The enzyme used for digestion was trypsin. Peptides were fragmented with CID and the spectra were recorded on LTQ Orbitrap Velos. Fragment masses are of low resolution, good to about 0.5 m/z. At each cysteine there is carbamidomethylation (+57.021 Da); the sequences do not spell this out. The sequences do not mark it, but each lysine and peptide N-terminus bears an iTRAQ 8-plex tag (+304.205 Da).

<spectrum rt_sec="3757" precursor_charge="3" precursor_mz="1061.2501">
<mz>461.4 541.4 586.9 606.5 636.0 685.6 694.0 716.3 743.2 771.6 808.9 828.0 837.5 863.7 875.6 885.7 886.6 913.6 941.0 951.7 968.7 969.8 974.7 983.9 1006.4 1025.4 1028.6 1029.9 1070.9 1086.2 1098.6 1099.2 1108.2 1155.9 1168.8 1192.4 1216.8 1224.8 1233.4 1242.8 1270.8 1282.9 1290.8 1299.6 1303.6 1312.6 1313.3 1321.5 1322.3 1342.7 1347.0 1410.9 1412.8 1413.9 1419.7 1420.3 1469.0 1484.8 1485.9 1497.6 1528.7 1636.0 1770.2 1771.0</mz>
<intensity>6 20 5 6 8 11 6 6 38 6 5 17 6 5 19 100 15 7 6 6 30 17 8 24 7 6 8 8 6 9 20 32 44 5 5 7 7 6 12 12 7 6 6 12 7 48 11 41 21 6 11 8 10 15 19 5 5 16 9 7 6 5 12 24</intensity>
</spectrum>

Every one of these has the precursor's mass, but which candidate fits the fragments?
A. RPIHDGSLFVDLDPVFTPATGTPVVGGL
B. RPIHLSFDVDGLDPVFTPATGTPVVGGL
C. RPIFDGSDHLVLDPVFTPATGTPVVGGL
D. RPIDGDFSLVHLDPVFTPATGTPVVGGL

Choice B, RPIHLSFDVDGLDPVFTPATGTPVVGGL. b and y ions matched in the spectrum: 18 for A, 22 for B, 18 for C and 18 for D.

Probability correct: 90%
Peaks accounted for:
m/z 541.4: y6
m/z 968.7: y11
m/z 1216.8: y13
m/z 1412.8: y15
m/z 461.4: b1
m/z 1155.9: b7
m/z 636.0: b8(2+)
m/z 685.6: b9(2+)
m/z 1484.8: b10
m/z 743.2: b10(2+)
m/z 828.0: b12(2+)
m/z 1770.2: b13
m/z 885.7: b13(2+)
m/z 983.9: b15(2+)
m/z 1321.5: b22(2+)
m/z 1419.7: b24(2+)
m/z 1469.0: b25(2+)
m/z 1497.6: b26(2+)
m/z 974.7: b15-H2O(2+)
m/z 1098.6: b17-H2O(2+)
m/z 1233.4: b20-H2O(2+)
m/z 1312.6: y26(2+) or b22-H2O(2+)
m/z 969.8: y11 13C
m/z 1485.9: b10 13C